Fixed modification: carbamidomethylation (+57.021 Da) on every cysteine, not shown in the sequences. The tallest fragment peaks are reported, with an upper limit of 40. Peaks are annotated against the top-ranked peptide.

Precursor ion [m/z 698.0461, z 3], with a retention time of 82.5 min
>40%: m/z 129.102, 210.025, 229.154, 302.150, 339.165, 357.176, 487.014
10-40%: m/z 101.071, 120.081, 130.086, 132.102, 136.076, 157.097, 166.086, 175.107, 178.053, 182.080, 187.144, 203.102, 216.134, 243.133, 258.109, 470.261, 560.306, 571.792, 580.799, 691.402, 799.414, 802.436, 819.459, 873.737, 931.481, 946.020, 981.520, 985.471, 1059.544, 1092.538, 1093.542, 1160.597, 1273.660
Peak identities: {"101.071": "immonium Q", "132.102": "y1", "175.107": "a2", "203.102": "b2", "571.792": "b11-H2O^2+", "580.799": "b11^2+", "691.402": "y7", "802.436": "b8", "819.459": "y8", "931.481": "b9", "1059.544": "b10", "1160.597": "b11", "1273.660": "b12"}
Peptide: TTGSLRVSEQTLQSASSKVL (90%)
Mods: none | Calculated mass: 2091.1172 Da | Error: -0.3 ppm | Explained intensity: 25% | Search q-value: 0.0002 | From protein: Synaptojanin-1 (SYNJ1, O43426) | Protein positions: 498-517 | Organism: Homo sapiens

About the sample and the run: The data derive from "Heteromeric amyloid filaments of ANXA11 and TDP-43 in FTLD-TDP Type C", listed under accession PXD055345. Taxonomy: Homo sapiens. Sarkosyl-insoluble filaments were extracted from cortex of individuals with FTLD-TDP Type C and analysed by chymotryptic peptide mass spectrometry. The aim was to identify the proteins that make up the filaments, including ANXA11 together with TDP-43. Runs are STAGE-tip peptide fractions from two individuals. Recorded for this sample: material: prefrontal cortex, sarkosyl-insoluble filament extract; clinical group: FTLD-TDP type C; extract: sarkosyl-insoluble, chymotrypsin digest; fraction: 1. Enzymatic digestion was performed using chymotrypsin. For these measurements the instrument was Q Exactive Plus and fragmentation was done by HCD.